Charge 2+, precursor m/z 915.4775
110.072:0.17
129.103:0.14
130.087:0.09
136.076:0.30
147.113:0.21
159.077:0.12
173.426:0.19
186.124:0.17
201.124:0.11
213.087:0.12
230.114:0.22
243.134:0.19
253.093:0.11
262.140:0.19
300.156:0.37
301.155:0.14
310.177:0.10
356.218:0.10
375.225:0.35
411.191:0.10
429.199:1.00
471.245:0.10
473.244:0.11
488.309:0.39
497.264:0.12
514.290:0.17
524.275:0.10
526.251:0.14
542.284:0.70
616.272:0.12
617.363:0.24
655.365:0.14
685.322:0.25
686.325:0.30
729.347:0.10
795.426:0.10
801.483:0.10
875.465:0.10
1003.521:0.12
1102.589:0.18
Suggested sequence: TGAAQIEGGIHGLVSYEK
Est. probability: 90%
Runners-up: none in contention
PTMs: none | Chemical formula: C80H128N22O27 | Calculated mass: 1828.9319 Da | Matched intensity: 25% | Cleavages seen: 6 of 17 | Residues whose order the peaks leave open: T1-G2, A4-G8, G9-H11, G12-V14, S15-E17
Peak identities: imm. H at 110.072, y1-H2O at 129.103, y1-NH3 at 130.087, imm. Y at 136.076, y1 at 147.113, b2 at 159.077, b3 at 230.114, internal IEG at 300.156, y4 at 526.251, y7 at 795.426, y10 at 1102.589

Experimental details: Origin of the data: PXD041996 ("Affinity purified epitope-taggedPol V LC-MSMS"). This one is from Arabidopsis thaliana. Proteins were cut into peptides with trypsin. Data were collected with HCD fragmentation on Q Exactive.